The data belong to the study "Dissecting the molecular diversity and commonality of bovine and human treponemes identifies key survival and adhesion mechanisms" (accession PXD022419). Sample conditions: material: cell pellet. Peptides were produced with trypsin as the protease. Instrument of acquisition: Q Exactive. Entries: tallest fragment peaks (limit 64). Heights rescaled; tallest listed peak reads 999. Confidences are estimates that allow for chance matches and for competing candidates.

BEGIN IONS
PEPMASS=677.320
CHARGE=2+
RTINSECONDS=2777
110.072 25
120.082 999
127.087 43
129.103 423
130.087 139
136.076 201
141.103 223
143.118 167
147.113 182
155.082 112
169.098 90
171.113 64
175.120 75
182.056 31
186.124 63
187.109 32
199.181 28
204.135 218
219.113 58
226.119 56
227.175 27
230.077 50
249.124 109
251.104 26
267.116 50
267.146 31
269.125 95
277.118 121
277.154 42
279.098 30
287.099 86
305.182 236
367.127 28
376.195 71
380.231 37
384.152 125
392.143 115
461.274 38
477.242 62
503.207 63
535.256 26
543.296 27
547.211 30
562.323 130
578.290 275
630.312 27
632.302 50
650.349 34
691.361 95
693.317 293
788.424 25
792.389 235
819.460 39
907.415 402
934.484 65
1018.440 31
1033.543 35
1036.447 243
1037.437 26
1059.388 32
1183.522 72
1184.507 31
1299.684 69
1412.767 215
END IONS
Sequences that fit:
- GLFEDVDTTSNR [0.99]
Modified residues: none
Formula: C56H88N16O23
Matched intensity: 46%
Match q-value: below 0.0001
Observed mass: 1352.625 Da
Stretches of unproven order: G1-L2, S10-N11
Fragment matches:
* 120.082 = immonium F
* 143.118 = a2
* 171.113 = b2
* 175.120 = y1
* 249.124 = int. FE-CO
* 277.118 = int. FE
* 376.195 = y3
* 392.143 = int. FED
* 477.242 = y4
* 578.290 = y5
* 693.317 = y6
* 792.389 = y7
* 907.415 = y8
* 1018.440 = y9-H2O
* 1036.447 = y9
* 1183.522 = y10